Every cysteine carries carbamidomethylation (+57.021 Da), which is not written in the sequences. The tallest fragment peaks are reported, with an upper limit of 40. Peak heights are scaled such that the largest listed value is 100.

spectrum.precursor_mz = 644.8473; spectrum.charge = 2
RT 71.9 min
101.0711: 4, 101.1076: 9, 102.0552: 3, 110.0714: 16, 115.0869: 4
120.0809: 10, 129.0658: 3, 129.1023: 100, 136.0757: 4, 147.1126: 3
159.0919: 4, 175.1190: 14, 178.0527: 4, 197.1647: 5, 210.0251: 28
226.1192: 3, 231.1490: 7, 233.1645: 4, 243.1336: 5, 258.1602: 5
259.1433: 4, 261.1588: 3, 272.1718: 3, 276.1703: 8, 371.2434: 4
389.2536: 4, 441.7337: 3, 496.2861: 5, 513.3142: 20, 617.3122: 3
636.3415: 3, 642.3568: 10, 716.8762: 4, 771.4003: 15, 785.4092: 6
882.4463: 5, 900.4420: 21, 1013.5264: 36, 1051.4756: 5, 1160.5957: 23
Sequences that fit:
1. KFLEEEPQLR (very strong, 99%)
Molecular formula: C58H93N15O18
Calculated monoisotopic mass: 1287.6823 Da
Matched intensity: 50%
Backbone bonds with an ion: 7 of 9
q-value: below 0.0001
Taxon: Homo sapiens
Neutral mass: 1287.680 Da
Fragment assignments:
y1+: 175.1190
y4+: 513.3142
y5+: 642.3568
y6+: 771.4003
y7+: 900.4420
y8+: 1013.5264
y9+: 1160.5957
b2+: 276.1703
b3+: 389.2536
y4-NH3+: 496.2861
b2-H2O+: 258.1602
b2-NH3+: 259.1433
b3-H2O+: 371.2434
a1+: 101.1076
prec-NH3++: 636.3415
internal-PQ: 226.1192
internal-FL-CO: 233.1645
internal-LE: 243.1336
internal-FL: 261.1588
Q immonium: 101.0711
E immonium: 102.0552
F immonium: 120.0809

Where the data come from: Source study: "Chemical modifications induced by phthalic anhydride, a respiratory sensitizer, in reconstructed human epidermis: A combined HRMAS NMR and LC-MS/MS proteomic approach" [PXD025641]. The sample was taken from Homo sapiens. Conditions of this sample: material: reconstructed human epidermis; treatment: phthalic anhydride (13C). Protein cleavage by trypsin. Spectrometer: Q Exactive HF.